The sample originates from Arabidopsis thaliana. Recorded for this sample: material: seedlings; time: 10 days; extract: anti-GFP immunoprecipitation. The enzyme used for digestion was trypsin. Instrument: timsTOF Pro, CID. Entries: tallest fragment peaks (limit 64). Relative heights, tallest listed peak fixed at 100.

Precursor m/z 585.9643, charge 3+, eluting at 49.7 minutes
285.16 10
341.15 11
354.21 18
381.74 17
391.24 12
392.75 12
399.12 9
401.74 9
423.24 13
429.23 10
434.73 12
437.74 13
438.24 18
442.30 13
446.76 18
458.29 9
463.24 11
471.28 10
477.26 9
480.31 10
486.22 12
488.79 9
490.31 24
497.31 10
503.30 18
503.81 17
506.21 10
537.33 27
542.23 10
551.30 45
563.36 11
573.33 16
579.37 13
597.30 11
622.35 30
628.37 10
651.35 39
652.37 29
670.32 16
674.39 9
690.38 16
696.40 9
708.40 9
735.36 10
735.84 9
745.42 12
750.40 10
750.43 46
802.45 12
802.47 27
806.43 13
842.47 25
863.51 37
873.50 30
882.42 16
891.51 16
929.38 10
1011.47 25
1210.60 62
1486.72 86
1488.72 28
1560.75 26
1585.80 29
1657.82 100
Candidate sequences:
- (+57.02)-LVFEKAEEMAQTFR: likely
Peak identities:
285.16 10 unknown
341.15 11 unknown
354.21 18 unknown
381.74 17 unknown
391.24 12 unknown
392.75 12 unknown
399.12 9 unknown
401.74 9 unknown
423.24 13 y3+
429.23 10 b7-NH3++
434.73 12 unknown
437.74 13 b7++
438.24 18 unknown
442.30 13 unknown
446.76 18 unknown
458.29 9 unknown
463.24 11 unknown
471.28 10 unknown
477.26 9 unknown
480.31 10 unknown
486.22 12 unknown
488.79 9 unknown
490.31 24 unknown
497.31 10 unknown
503.30 18 unknown
503.81 17 unknown
506.21 10 unknown
537.33 27 unknown
542.23 10 unknown
551.30 45 y4+
563.36 11 unknown
573.33 16 unknown
579.37 13 unknown
597.30 11 y10-NH3++
622.35 30 y5+
628.37 10 unknown
651.35 39 unknown
652.37 29 unknown
670.32 16 y11++
674.39 9 b5+
690.38 16 unknown
696.40 9 unknown
708.40 9 unknown
735.36 10 y6-H2O+
735.84 9 unknown
745.42 12 b6+
750.40 10 unknown
750.43 46 unknown
802.45 12 unknown
802.47 27 unknown
806.43 13 unknown
842.47 25 unknown
863.51 37 unknown
873.50 30 unknown
882.42 16 y7+
891.51 16 unknown
929.38 10 unknown
1011.47 25 y8+
1210.60 62 y10+
1486.72 86 y12+
1488.72 28 unknown
1560.75 26 unknown
1585.80 29 y13+
1657.82 100 unknown